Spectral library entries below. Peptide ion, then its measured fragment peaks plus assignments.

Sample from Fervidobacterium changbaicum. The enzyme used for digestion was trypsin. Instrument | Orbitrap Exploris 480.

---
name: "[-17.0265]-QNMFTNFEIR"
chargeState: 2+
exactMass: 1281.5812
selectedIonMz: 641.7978
peak_list:
- mass: 120.081
  h: 37
  assignment: "imm F"
- mass: 129.102
  h: 12
- mass: 132.102
  h: 6
- mass: 136.076
  h: 16
- mass: 143.118
  h: 7
- mass: 173.129
  h: 6
- mass: 175.119
  h: 9
  assignment: "y1"
- mass: 226.531
  h: 27
- mass: 226.563
  h: 100
- mass: 281.125
  h: 11
- mass: 288.203
  h: 9
  assignment: "y2"
- mass: 357.123
  h: 7
  assignment: "b3"
- mass: 374.120
  h: 6
- mass: 442.275
  h: 9
- mass: 515.282
  h: 6
- mass: 554.262
  h: 5
- mass: 678.355
  h: 13
  assignment: "y5"
- mass: 779.404
  h: 25
  assignment: "y6"
- mass: 858.431
  h: 9
- mass: 926.481
  h: 6
  assignment: "y7"
P(correct): 99%